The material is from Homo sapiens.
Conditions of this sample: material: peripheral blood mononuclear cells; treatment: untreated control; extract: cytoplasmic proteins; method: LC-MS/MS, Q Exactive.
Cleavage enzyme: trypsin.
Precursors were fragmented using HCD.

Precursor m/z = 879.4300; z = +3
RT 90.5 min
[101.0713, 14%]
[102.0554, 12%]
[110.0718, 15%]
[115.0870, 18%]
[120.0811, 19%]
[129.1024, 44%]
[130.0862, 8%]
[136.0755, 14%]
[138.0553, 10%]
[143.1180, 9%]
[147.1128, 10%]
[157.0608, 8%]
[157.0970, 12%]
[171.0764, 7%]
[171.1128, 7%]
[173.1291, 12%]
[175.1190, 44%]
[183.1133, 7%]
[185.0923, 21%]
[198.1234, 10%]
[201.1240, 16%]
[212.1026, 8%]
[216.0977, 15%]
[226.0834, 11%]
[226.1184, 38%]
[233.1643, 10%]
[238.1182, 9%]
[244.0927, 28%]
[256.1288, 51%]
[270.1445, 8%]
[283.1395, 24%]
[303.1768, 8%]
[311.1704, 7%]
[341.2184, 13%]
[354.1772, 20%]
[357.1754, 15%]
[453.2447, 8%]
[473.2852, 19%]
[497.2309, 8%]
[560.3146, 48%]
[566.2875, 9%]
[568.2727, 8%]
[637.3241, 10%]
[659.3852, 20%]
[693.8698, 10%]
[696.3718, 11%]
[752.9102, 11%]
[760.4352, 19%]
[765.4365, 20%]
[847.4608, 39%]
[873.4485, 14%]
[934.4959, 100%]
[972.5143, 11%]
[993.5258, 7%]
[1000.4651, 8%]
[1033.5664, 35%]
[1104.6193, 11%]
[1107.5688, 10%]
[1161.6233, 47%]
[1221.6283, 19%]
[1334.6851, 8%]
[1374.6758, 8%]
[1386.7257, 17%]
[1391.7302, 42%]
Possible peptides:
1) SSSLSAANTSQTN[Deamidated]PQGAVSSTVSGLQR - tentative, 40%
2) SSSLSAAN[Deamidated]TSQTNPQGAVSSTVSGLQR - doubtful, 30%
3) SSSLSAANTSQ[Deamidated]TNPQGAVSSTVSGLQR - doubtful, 15%
The fragments leave the site open.
Protein's organism: Homo sapiens
Fragment annotation (best match):
[101.0713, 14%] "immonium Q"
[102.0554, 12%] "unassigned"
[110.0718, 15%] "unassigned"
[115.0870, 18%] "unassigned"
[120.0811, 19%] "unassigned"
[129.1024, 44%] "unassigned"
[130.0862, 8%] "unassigned"
[136.0755, 14%] "unassigned"
[138.0553, 10%] "unassigned"
[143.1180, 9%] "internal-AV-CO"
[147.1128, 10%] "unassigned"
[157.0608, 8%] "b2-H2O"
[157.0970, 12%] "unassigned"
[171.0764, 7%] "unassigned"
[171.1128, 7%] "internal-AV"
[173.1291, 12%] "internal-SL-CO"
[175.1190, 44%] "y1"
[183.1133, 7%] "internal-SL-H2O"
[185.0923, 21%] "unassigned"
[198.1234, 10%] "internal-PQ-CO"
[201.1240, 16%] "internal-SL"
[212.1026, 8%] "unassigned"
[216.0977, 15%] "internal-NT"
[226.0834, 11%] "unassigned"
[226.1184, 38%] "internal-PQ"
[233.1643, 10%] "unassigned"
[238.1182, 9%] "unassigned"
[244.0927, 28%] "b3-H2O"
[256.1288, 51%] "unassigned"
[270.1445, 8%] "unassigned"
[283.1395, 24%] "internal-PQG"
[303.1768, 8%] "y2"
[311.1704, 7%] "unassigned"
[341.2184, 13%] "unassigned"
[354.1772, 20%] "internal-PQGA"
[357.1754, 15%] "b4-H2O"
[453.2447, 8%] "internal-PQGAV"
[473.2852, 19%] "y4"
[497.2309, 8%] "unassigned"
[560.3146, 48%] "y5"
[566.2875, 9%] "unassigned"
[568.2727, 8%] "unassigned"
[637.3241, 10%] "unassigned"
[659.3852, 20%] "y6"
[693.8698, 10%] "y14++"
[696.3718, 11%] "unassigned"
[752.9102, 11%] "unassigned"
[760.4352, 19%] "y7"
[765.4365, 20%] "unassigned"
[847.4608, 39%] "y8"
[873.4485, 14%] "unassigned"
[934.4959, 100%] "y9"
[972.5143, 11%] "unassigned"
[993.5258, 7%] "unassigned"
[1000.4651, 8%] "unassigned"
[1033.5664, 35%] "y10"
[1104.6193, 11%] "unassigned"
[1107.5688, 10%] "unassigned"
[1161.6233, 47%] "y12"
[1221.6283, 19%] "unassigned"
[1334.6851, 8%] "unassigned"
[1374.6758, 8%] "unassigned"
[1386.7257, 17%] "y14"
[1391.7302, 42%] "unassigned"